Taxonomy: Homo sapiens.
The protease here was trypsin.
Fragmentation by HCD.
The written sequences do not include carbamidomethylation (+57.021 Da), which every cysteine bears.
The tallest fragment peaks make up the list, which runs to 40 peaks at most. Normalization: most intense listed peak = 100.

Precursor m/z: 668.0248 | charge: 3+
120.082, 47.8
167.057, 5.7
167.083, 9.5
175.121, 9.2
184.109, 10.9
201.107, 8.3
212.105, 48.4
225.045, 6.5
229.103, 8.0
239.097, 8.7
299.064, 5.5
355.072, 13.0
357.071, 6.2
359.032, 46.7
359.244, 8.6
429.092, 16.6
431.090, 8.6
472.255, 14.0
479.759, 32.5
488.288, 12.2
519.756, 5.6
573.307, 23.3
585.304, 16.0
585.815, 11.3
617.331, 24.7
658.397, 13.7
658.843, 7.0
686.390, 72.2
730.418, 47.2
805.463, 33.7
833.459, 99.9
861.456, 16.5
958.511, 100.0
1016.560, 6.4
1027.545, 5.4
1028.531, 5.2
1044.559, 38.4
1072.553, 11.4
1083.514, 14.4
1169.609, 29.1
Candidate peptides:
* RISDTIFPNPMLQ[Deamidated]EAIR | high, 99%
Modified residues: deamidation on Q13
Error: +8.6 ppm
Intensity explained: 81%
Bond coverage: 12 of 16
Protein match: Baculoviral IAP repeat-containing protein 8 (BIRC8, Q96P09)
Precursor neutral mass: 2001.053 Da
Order not fixed by the main ion series: R1-D4, A15-I16
Matched peaks:
120.082, 47.8 (immonium F)
167.057, 5.7 (none)
167.083, 9.5 (none)
175.121, 9.2 (y1)
184.109, 10.9 (internal-PN-CO)
201.107, 8.3 (internal-PM-CO)
212.105, 48.4 (internal-PN)
225.045, 6.5 (none)
229.103, 8.0 (internal-PM)
239.097, 8.7 (none)
299.064, 5.5 (none)
355.072, 13.0 (none)
357.071, 6.2 (none)
359.032, 46.7 (none)
359.244, 8.6 (y3)
429.092, 16.6 (none)
431.090, 8.6 (none)
472.255, 14.0 (b4)
479.759, 32.5 (y8^2+)
488.288, 12.2 (y4)
519.756, 5.6 (none)
573.307, 23.3 (b5)
585.304, 16.0 (y10^2+)
585.815, 11.3 (none)
617.331, 24.7 (y5)
658.397, 13.7 (a6)
658.843, 7.0 (y11^2+)
686.390, 72.2 (b6)
730.418, 47.2 (y6)
805.463, 33.7 (a7)
833.459, 99.9 (b7)
861.456, 16.5 (y7)
958.511, 100.0 (y8)
1016.560, 6.4 (a9)
1027.545, 5.4 (none)
1028.531, 5.2 (none)
1044.559, 38.4 (b9)
1072.553, 11.4 (y9)
1083.514, 14.4 (none)
1169.609, 29.1 (y10)